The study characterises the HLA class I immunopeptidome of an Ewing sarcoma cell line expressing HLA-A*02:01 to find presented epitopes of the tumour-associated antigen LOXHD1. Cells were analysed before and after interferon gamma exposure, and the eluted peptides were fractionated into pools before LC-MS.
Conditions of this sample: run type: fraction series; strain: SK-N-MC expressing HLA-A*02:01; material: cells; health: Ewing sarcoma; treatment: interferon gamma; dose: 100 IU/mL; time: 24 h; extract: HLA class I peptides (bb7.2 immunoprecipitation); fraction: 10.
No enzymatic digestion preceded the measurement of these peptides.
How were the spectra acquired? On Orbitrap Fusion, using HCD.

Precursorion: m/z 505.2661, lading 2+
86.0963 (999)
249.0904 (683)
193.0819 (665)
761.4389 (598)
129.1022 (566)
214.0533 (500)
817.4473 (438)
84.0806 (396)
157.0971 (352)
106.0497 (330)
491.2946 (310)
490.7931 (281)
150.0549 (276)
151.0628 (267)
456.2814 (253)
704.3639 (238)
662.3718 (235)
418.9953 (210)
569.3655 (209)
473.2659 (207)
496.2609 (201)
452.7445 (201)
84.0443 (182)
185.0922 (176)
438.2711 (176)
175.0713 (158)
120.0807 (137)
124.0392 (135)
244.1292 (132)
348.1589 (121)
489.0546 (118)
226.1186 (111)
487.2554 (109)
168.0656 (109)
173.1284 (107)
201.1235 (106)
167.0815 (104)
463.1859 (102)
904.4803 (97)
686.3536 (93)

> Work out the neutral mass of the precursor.
Subtract 1.00728 from the m/z and multiply the result by 2: 1008.518 Da.

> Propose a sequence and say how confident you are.
TM(ox)VDKLLSS
Certainty: 0.99

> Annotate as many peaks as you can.
84.08 (Imm-K-NH3), 86.10 (Imm-L/I), 106.05 (y1), 173.13 (int LS-CO), 175.07 (y2-H2O), 185.09 (b2-CH4SO), 193.08 (y2), 201.12 (int LS), 244.13 (int DK), 249.09 (b2), 348.16 (b3), 452.74 (b8 2+), 456.28 (int VDKL), 463.19 (b4), 473.27 (p-CH4SO 2+), 496.26 (p-H2O 2+), 662.37 (y6), 686.35 (b6-H2O), 704.36 (b6), 761.44 (y7), 817.45 (b7), 904.48 (b8)